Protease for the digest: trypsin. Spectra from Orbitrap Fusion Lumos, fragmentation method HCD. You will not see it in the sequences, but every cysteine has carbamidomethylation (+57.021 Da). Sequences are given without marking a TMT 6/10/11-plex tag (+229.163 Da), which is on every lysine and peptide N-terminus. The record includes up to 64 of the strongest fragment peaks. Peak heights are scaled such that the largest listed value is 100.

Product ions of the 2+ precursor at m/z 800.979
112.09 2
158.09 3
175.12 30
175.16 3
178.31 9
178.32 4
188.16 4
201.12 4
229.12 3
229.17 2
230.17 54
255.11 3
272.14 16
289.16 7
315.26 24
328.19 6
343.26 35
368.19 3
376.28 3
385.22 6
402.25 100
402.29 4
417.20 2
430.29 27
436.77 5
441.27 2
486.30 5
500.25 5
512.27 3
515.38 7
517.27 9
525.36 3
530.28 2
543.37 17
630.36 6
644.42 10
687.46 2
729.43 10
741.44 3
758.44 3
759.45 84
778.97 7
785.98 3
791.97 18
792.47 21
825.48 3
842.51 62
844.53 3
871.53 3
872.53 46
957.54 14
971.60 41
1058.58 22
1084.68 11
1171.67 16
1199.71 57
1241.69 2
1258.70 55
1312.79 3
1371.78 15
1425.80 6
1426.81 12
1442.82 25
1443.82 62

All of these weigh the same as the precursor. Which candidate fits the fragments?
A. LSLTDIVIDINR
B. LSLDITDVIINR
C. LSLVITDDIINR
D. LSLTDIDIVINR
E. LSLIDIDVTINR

Candidate A, LSLTDIVIDINR. Totals of matched b and y ions: 21 for A, 14 for B, 14 for C, 18 for D and 12 for E.

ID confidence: very strong, 99%
Peak annotations:
112.09 → immonium R-NH3
158.09 → y1-NH3
175.12 → y1
201.12 → int(SL)
229.12 → int(DI)
230.17 → intact tag
272.14 → y2-NH3
289.16 → y2
315.26 → a1
328.19 → int(DIV)
343.26 → b1
385.22 → y3-NH3
402.25 → y3
402.29 → a2
417.20 → int(SLTD)
430.29 → b2
441.27 → int(DIVI)
500.25 → y4-NH3
515.38 → a3
517.27 → y4
525.36 → b3-H2O
543.37 → b3
630.36 → y5
644.42 → b4
729.43 → y6
741.44 → b5-H2O
759.45 → b5
791.97 → p-H2O²⁺
792.47 → p-NH3²⁺
825.48 → y7-NH3
842.51 → y7
844.53 → a6
872.53 → b6
957.54 → y8
971.60 → b7
1058.58 → y9
1084.68 → b8
1171.67 → y10
1199.71 → b9
1241.69 → y11-NH3
1258.70 → y11
1312.79 → b10